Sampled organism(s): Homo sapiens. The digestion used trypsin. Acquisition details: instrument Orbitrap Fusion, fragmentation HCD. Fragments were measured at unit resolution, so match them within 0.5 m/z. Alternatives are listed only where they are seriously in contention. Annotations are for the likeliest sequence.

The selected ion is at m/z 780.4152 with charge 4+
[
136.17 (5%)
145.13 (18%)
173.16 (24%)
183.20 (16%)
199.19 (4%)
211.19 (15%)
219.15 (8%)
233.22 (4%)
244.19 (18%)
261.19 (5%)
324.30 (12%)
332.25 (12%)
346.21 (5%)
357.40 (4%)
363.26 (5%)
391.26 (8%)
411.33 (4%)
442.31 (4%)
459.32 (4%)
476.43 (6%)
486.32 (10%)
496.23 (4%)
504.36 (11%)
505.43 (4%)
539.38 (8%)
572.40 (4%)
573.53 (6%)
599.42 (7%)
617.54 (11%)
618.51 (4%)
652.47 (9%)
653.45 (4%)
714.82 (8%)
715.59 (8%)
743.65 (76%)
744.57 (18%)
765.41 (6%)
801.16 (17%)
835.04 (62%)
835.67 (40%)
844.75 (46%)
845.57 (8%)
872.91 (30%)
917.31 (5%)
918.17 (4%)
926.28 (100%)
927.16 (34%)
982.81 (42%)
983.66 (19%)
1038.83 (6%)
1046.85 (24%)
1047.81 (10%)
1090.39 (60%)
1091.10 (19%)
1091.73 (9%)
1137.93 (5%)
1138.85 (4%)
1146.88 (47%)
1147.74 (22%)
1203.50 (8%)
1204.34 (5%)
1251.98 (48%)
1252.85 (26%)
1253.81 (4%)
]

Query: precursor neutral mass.
With 1.00728 as the proton mass, (m/z − 1.00728) × 4 = 3117.632 Da.

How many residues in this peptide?
Residue count: 29.

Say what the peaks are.
346.21  y3
573.53  y10++
743.65  y14++
801.16  y15++
844.75  y16++
926.28  y17++
982.81  y18++
1046.85  y19++
1090.39  y20++
1146.88  y21++
1203.50  y22++
1251.98  y23++
835.04  y23+++
872.91  y24+++
173.16  b2
244.19  b3
391.26  b4
504.36  b5
617.54  b6
486.32  b5-H2O
599.42  b6-H2O
145.13  a2
136.17  imm Y
505.43  b5 iso1
618.51  b6 iso1

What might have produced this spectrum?
TAAFLLPILSQIYSDGPGEALRAMKENGR 0.99

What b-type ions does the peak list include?
b2, b3, b4, b5 and b6.

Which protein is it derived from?
ATP-dependent RNA helicase DDX3X (DDX3X, O00571), residues 231 to 259.